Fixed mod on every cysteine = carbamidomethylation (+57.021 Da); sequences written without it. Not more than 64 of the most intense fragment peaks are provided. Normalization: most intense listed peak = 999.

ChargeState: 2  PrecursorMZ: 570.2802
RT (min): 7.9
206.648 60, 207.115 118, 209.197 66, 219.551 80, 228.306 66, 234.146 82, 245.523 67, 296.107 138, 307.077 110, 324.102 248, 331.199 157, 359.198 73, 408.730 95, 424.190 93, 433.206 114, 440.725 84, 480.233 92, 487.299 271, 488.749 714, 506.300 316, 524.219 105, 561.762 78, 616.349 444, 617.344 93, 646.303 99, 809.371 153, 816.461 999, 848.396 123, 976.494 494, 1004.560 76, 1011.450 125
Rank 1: YCK[+72.0211]ERPSK, 0.90
PTMs: lactylation on K3
Cleavages seen: 6 of 7
From protein: Cell division cycle and apoptosis regulator protein 1 (CCAR1, Q8IX12)
Position in protein: 902-909
Organism: Homo sapiens
Measured neutral mass: 1138.546 Da
Fragment matches:
234.15  y2
296.11  a2
324.10  b2
331.20  y3
408.73  y6(2+)
480.23  y7-17(2+)
487.30  y4
488.75  y7(2+)
524.22  b3
561.76  precursor-17(2+)
616.35  y5
646.30  internal-CK[+72.0211]ER
809.37  b5
816.46  y6
976.49  y7

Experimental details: The sample analysed here came from Homo sapiens. The sample: strain: HepG2; material: cells; health: hepatoblastoma; genotype: SIRT1 knockout; extract: lysine lactylation peptide enrichment (pan anti-Kla). Digestion: trypsin. Tandem mass spectra were obtained on Q Exactive HF by means of HCD fragmentation.